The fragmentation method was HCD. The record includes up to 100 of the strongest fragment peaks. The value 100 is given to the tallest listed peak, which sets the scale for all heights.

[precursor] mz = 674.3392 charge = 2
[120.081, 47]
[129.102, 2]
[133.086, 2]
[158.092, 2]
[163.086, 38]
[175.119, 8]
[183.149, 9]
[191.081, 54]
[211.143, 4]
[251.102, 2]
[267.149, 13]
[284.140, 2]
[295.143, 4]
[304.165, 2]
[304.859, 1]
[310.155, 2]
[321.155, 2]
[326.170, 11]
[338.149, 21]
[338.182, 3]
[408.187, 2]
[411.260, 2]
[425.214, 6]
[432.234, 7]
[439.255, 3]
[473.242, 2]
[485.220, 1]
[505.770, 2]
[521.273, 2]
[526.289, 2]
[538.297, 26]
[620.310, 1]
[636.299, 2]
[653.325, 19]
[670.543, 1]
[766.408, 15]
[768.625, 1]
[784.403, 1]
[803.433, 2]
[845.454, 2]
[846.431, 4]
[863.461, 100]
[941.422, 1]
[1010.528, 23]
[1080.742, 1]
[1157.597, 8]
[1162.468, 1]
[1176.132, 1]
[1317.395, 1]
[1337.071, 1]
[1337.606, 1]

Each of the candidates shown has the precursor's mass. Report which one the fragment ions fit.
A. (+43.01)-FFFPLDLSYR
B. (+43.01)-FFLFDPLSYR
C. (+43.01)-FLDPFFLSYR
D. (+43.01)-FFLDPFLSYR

A
b and y ions matched: 14 for A, 9 for B, 7 for C and 9 for D.

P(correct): 0.99
Matched peaks: 120.08 [Imm-F]; 158.09 [y1-NH3]; 163.09 [a1]; 175.12 [y1]; 183.15 [int PL-CO]; 191.08 [b1]; 211.14 [int PL]; 251.10 [int SY]; 267.15 [int FF-CO]; 295.14 [int FF]; 310.16 [a2]; 321.16 [y2-NH3]; 326.17 [int PLD]; 338.15 [b2]; 338.18 [y2]; 408.19 [y3-NH3]; 425.21 [y3]; 432.23 [y7++]; 439.26 [int PLDL]; 473.24 [int FPLD]; 485.22 [b3]; 505.77 [y8++]; 521.27 [y4-NH3]; 526.29 [int PLDLS]; 538.30 [y4]; 636.30 [y5-NH3]; 653.33 [y5]; 766.41 [y6]; 845.45 [y7-H2O]; 846.43 [y7-NH3]; 863.46 [y7]; 1010.53 [y8]; 1157.60 [y9]